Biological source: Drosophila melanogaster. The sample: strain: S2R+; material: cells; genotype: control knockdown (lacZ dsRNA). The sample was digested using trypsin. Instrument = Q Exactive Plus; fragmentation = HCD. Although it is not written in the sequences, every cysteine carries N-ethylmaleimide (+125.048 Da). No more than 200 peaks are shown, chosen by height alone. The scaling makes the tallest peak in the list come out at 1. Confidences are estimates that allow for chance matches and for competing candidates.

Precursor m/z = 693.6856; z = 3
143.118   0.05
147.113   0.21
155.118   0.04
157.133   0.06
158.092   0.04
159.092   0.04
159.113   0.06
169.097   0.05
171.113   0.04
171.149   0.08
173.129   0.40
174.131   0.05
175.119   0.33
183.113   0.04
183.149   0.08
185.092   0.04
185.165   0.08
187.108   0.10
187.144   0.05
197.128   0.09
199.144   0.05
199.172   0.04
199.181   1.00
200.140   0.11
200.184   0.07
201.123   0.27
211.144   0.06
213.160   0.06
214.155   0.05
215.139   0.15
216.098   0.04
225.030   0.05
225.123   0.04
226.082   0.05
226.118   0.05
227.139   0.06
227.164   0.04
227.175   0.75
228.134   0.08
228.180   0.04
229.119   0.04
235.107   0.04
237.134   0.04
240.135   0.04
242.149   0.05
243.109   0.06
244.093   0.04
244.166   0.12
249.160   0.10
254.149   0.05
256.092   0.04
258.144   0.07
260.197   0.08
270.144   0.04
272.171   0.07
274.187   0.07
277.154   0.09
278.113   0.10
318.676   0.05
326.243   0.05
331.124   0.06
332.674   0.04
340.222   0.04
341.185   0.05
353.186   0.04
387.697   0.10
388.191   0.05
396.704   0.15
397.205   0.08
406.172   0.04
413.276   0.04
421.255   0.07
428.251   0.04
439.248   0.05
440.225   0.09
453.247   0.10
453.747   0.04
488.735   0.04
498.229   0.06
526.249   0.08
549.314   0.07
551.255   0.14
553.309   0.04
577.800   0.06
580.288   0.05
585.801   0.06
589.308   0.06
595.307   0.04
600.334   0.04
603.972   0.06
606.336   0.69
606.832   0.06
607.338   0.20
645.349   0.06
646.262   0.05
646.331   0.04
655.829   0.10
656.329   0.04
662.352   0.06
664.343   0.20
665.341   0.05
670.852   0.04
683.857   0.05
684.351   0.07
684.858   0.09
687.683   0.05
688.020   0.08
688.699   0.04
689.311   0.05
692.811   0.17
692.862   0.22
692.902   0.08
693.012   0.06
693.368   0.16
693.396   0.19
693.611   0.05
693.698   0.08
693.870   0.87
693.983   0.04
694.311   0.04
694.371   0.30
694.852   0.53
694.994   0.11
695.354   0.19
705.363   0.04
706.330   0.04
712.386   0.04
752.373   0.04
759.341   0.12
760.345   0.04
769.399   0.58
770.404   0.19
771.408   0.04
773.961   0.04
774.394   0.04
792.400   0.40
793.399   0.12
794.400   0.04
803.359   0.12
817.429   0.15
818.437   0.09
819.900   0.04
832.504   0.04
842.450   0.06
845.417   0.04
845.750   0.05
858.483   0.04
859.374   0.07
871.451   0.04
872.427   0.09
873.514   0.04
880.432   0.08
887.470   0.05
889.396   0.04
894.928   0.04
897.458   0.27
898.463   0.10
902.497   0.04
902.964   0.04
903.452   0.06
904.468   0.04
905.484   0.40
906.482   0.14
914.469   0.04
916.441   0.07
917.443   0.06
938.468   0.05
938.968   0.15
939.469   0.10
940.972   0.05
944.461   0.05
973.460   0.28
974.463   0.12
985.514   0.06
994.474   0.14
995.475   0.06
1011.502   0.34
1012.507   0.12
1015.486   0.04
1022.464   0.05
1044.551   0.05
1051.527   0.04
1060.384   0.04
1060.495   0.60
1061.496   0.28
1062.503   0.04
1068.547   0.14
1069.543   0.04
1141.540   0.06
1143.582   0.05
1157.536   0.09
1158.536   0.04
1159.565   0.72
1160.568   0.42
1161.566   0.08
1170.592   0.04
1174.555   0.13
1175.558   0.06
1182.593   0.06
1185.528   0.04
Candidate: SPTHQIQIYNQYGQFVR
Reliability: secure, 99%
Alternatives: none in contention
PTMs: none; Elemental formula: C94H139N27O27; Calculated monoisotopic mass: 2078.0334 Da; Backbone bonds with an ion: 13 of 16; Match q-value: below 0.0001; Source protein: Protein brain tumor (brat, Q8MQJ9); Residues: 848-864; Protein's organism: Drosophila melanogaster; Precursor neutral mass: 2078.035 Da
Fragment matches: 158.09 y(1)-NH3, 175.12 y(1), 185.09 b(2), 258.14 a(3), 274.19 y(2), 332.67 b(6)(2+), 387.70 b(7)-H2O(2+), 388.19 b(7)-NH3(2+), 396.70 b(7)(2+), 397.21 b(7)(2+) isotope, 406.17 internal YNQ, 421.26 y(3), 453.25 b(8)(2+), 453.75 b(8)(2+) isotope, 549.31 y(4), 551.26 b(5), 589.31 y(5)-NH3, 606.34 y(5), 607.34 y(5) isotope, 646.33 b(6)-H2O, 655.83 b(11)(2+), 656.33 b(11)(2+) isotope, 664.34 b(6), 665.34 b(6) isotope, 687.68 precursor-H2O(3+), 688.02 precursor-H2O(3+) isotope, 705.36 internal PTHQIQ, 752.37 y(6)-NH3, 769.40 y(6), 770.40 y(6) isotope, 771.41 y(6) 2nd isotope, 774.39 b(7)-H2O, 792.40 b(7), 793.40 b(7) isotope, 794.40 b(7) 2nd isotope, 880.43 y(7)-NH3, 887.47 b(8)-H2O, 894.93 b(15)-NH3(2+), 897.46 y(7), 898.46 y(7) isotope, 905.48 b(8), 906.48 b(8) isotope, 938.97 y(15)-H2O(2+), 939.47 y(15)-H2O(2+) isotope, 944.46 b(16)-NH3(2+), 994.47 y(8)-NH3, 995.48 y(8)-NH3 isotope, 1011.50 y(8), 1012.51 y(8) isotope, 1051.53 b(9)-NH3, 1068.55 b(9), 1069.54 b(9) isotope, 1157.54 y(9)-NH3, 1158.54 y(9)-NH3 isotope, 1174.56 y(9), 1175.56 y(9) isotope, 1182.59 b(10)